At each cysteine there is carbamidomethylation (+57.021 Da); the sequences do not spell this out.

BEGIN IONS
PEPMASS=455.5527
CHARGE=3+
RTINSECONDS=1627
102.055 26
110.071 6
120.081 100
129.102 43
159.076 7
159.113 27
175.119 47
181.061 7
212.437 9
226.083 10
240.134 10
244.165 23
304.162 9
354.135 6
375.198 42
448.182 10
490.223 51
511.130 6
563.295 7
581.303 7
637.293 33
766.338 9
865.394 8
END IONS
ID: ENQKVEFDAER - 99%
Mods: none | Formula: C57H89N17O22 | Calculated monoisotopic mass: 1363.6368 Da | Matched intensity: 69% | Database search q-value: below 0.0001 | From protein: Cold-shock protein (NMQ05_01590, A0ACD4B760) | Residues: 44-54 | Observed mass: 1363.636 Da
Assignments:
* 175.119 = y(1)+
* 304.162 = y(2)+
* 375.198 = y(3)+
* 490.223 = y(4)+
* 637.293 = y(5)+
* 766.338 = y(6)+
* 865.394 = y(7)+
* 226.083 = b(2)-H2O+
* 354.135 = b(3)-H2O+
* 581.303 = b(5)-H2O+
* 102.055 = a(1)+
* 120.081 = Imm-F

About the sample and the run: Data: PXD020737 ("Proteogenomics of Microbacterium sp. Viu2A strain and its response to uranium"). Taxonomy: Microbacterium sp. Shotgun proteomics of the bacterium Microbacterium sp. Viu2A exposed to 10 µM uranyl nitrate versus an unexposed control. Cells were sampled 30 min, 4 h and 24 h after exposure, and proteins were identified against a database derived from the strain's complete genome. The sample: strain: Viu2A. The proteins had been digested by trypsin. MS/MS acquired on Q Exactive HF.